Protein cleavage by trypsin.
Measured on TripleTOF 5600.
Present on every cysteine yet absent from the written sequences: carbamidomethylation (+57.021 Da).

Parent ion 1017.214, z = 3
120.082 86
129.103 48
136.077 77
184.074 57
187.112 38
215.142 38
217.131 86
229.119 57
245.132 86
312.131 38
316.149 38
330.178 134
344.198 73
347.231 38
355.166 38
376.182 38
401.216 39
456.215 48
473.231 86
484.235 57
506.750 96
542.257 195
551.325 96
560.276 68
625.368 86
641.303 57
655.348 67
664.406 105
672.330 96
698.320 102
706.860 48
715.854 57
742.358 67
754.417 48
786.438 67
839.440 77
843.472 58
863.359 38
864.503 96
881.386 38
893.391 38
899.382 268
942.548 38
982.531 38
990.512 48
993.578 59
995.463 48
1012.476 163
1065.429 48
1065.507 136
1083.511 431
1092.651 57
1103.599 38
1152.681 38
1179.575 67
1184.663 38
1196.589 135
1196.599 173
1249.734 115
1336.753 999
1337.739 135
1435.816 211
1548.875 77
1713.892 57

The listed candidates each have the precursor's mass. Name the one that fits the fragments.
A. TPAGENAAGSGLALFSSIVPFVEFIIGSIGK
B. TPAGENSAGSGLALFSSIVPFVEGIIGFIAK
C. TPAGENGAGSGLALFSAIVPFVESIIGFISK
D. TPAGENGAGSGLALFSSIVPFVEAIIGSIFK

C fits best.

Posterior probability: 90%
Not ruled out: PTAGENGAGSGLALFSAIVPFVESIIGFISK [10%]
Assignments, assuming the first: y_3 (347.231); y_5 (551.325); y_6 (664.406); y_8 (864.503); y_9 (993.578); y_10 (1092.651); y_12 (1336.753); y_13 (1435.816); y_14 (1548.875); b_5 (456.215); b_8 (698.320); b_11 (899.382); b_12 (1012.476); b_13 (1083.511); b_14 (1196.589); b_19 (1713.892); y_1-H2O (129.103); b_11-H2O (881.386); b_12-NH3 (995.463); b_13-H2O (1065.507); b_14-NH3 (1179.575); int(VE) (229.119); int(PF) (245.132); int(VPF) (344.198); int(PAGE) (355.166); int(PFVES) (560.276); imm(F) (120.082)